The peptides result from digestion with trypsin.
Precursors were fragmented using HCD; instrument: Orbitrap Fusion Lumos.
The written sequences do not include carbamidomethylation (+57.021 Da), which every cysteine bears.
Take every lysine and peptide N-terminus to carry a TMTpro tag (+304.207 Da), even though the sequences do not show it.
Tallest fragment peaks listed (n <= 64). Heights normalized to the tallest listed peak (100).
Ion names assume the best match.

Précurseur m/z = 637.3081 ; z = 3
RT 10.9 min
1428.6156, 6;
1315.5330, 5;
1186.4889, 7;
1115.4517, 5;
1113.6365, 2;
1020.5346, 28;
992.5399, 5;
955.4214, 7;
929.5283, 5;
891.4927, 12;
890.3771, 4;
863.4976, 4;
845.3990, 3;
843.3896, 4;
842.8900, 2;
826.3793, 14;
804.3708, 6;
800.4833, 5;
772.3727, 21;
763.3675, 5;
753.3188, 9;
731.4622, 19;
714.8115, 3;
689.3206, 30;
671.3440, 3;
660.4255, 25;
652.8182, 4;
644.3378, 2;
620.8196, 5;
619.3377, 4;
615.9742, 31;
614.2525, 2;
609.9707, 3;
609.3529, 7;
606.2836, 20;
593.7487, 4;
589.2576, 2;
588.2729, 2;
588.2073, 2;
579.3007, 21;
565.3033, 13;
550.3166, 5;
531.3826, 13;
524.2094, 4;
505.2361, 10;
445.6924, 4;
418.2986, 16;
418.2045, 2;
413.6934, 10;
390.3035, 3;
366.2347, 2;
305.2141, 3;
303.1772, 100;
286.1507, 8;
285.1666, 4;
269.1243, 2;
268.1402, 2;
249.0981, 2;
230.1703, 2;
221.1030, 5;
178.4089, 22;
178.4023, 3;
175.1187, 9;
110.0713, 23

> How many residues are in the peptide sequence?
13 residues long.

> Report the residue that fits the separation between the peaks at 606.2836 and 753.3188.
Measured gap 147.0352 versus residue mass 147.0354: a match to methionine (M) with oxidation.

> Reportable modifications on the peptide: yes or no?
Yes, it bears oxidation on M8.

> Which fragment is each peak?
175.1187: y1 +R | 303.1772: y2 +Q | 418.2045: y3 +D | 505.2361: y4 +S | 606.2836: y5 +T | 753.3188: y6 +M[Oxidation] | 890.3771: y7 +H | 445.6924: y7++ | 418.2986: b1 +I | 531.3826: b2 +L | 660.4255: b3 +E | 731.4622: b4 +A | 891.4927: b5 +C | 1020.5346: b6 +E | 579.3007: b7++ +H | 652.8182: b8++ +M[Oxidation] | 804.3708: b11++ +TSD | 285.1666: y2-H2O | 286.1507: y2-NH3 | 588.2729: y5-H2O | 589.2576: y5-NH3 | 689.3206: y6-CH4SO | 826.3793: y7-CH4SO | 413.6934: y7-CH4SO++ | 955.4214: y8-CH4SO | 1115.4517: y9-CH4SO | 1186.4889: y10-CH4SO | 1315.5330: y11-CH4SO | 1428.6156: y12-CH4SO | 390.3035: a1 | 863.4976: a5 | 992.5399: a6 | 615.9742: prec-CH4SO+++ | 110.0713: imm H | 305.2141: intact tag

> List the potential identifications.
ILEACEHM[Oxidation]TSDQR
Estimated confidence: 99%

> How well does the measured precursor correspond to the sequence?
The error is +1.6 ppm, given a calculated m/z of 637.3071.

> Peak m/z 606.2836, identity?
The peak at m/z 606.2836 is y5: the last 5 residues (TSDQR), charge 1+.

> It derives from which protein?
Exosome complex component RRP40 (EXOSC3, Q9NQT5), residues 253 to 265.